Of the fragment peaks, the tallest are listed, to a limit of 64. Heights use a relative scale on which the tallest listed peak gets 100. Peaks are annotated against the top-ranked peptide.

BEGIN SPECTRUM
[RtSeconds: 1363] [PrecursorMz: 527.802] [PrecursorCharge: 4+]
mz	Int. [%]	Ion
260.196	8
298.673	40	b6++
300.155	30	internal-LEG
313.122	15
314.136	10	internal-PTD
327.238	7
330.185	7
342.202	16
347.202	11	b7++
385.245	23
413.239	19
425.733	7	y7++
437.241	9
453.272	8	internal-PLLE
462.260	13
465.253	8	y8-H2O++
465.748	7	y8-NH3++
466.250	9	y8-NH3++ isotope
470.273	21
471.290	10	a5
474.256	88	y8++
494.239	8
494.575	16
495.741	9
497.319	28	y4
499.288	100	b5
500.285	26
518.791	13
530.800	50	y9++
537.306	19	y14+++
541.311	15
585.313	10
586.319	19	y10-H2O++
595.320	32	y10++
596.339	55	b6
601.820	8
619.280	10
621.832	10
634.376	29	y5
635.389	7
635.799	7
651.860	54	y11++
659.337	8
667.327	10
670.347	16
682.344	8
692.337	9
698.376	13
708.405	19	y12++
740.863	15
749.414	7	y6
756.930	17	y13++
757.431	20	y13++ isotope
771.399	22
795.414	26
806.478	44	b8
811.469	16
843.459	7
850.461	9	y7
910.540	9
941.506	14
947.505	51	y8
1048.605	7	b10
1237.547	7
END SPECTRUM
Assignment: KLEGAPPLLELPTDHPRPK - 0.99
PTMs: none; Chemical formula: C96H158N26O27; Theoretical neutral mass: 2107.1790 Da; Bond coverage: 11 of 18; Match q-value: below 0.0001; Protein's organism: Myxococcus xanthus; Observed mass: 2107.179 Da; Residues the ladder does not order: K1-A5, P16-K19

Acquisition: The origin of the sample is Myxococcus xanthus DK 1622. The sample: strain: DK1622 background; material: cells. Enzyme used for proteolysis: trypsin. Measured on Orbitrap Exploris 480 (HCD).